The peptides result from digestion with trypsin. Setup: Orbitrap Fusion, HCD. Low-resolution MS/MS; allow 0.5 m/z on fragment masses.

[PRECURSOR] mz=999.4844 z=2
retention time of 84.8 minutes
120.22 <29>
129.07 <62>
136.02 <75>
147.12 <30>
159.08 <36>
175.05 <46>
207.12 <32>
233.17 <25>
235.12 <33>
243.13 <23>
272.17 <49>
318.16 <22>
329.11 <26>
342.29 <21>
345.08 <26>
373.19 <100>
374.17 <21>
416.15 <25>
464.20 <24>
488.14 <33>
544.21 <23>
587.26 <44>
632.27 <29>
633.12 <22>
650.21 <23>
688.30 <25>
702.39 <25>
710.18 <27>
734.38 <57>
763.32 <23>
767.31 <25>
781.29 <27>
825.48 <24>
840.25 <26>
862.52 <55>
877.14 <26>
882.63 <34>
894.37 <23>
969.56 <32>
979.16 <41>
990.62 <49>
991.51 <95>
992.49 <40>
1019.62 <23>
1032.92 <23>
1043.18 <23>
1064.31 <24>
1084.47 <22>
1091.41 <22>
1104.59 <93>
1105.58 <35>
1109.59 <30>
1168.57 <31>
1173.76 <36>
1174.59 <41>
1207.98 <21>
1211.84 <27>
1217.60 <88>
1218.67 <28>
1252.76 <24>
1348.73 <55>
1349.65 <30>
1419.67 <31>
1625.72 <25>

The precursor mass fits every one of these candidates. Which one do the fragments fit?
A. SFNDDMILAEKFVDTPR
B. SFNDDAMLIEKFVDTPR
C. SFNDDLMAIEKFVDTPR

(B)

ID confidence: secure
Peak annotations: y3 (373.19), y8 (991.51), y9 (1104.59), y10 (1217.60), y6 (734.38), y11 (1348.73), y7 (862.52), y2 (272.17), parent-H2O^2 (990.62), y1 (175.05), y5 (587.26), y8 isotope (992.49), y9 isotope (1105.58), y15^2 (882.63), y4 (488.14), b2 (235.12), a2 (207.12), y12 (1419.67), y11 isotope (1349.65), b6-H2O (632.27), F immonium (120.22), y10 isotope (1218.67), b7 (781.29), b14 (1625.72), y14^2 (825.48), b4 (464.20), b6 (650.21), b8 (894.37), b7-H2O (763.32), y3 isotope (374.17)